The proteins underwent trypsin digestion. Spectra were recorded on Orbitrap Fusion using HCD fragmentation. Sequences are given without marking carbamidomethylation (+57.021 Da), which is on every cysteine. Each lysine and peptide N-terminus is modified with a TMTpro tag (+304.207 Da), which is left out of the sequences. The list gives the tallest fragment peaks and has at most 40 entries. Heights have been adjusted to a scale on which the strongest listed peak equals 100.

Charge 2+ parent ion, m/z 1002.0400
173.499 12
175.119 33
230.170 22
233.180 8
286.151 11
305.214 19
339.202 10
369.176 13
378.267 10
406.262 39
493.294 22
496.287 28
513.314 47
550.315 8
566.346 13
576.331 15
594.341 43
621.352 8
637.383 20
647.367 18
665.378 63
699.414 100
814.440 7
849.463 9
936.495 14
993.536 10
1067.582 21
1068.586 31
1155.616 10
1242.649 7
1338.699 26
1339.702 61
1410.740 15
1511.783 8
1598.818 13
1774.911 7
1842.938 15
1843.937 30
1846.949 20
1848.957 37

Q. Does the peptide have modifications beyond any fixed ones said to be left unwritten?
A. No modification to report.

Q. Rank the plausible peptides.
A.
1) TSTAPSSPGVDSVPLQR: firm

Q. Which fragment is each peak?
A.
y_1: 175.119
y_2-NH3: 286.151
intact tag: 305.214
internal-PLQ: 339.202
internal-PSSP: 369.176
a_1: 378.267
b_1: 406.262
b_2: 493.294
y_4-NH3: 496.287
y_4: 513.314
a_3: 566.346
b_3-H2O: 576.331
b_3: 594.341
a_4: 637.383
b_4-H2O: 647.367
b_4: 665.378
y_6: 699.414
y_7: 814.440
b_6: 849.463
b_7: 936.495
y_10: 1067.582
y_13: 1338.699

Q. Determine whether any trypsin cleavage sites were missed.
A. It has none.